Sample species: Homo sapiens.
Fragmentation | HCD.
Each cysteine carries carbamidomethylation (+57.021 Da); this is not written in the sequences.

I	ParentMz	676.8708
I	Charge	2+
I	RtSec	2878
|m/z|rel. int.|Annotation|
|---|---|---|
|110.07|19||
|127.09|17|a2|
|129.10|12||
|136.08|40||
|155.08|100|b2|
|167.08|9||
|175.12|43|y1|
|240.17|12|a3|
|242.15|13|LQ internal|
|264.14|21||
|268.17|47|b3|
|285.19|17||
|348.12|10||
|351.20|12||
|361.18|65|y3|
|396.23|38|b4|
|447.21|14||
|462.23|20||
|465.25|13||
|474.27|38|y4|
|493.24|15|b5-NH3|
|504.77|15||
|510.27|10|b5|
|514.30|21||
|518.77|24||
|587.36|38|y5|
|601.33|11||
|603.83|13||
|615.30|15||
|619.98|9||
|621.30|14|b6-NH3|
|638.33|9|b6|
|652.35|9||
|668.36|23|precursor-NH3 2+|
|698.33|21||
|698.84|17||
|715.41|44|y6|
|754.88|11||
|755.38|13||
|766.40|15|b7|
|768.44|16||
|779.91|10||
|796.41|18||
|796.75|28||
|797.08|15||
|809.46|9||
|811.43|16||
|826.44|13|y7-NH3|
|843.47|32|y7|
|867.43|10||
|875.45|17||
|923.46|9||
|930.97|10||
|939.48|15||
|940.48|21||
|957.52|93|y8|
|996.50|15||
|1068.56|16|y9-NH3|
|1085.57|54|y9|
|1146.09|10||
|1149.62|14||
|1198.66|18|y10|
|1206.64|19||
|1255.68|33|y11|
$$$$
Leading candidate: PGLQNQQLLGER, probability 0.99
Mods: none
Elemental formula: C57H97N19O19
Precursor error: +4.6 ppm
Bonds covered: 10 of 11
Source protein: Voltage-dependent L-type calcium channel subunit beta-3 (CACNB3, P54284)
Location: 377-388
Protein's organism: Homo sapiens
Measured neutral mass: 1351.727 Da
Order taken from the database: G10-E11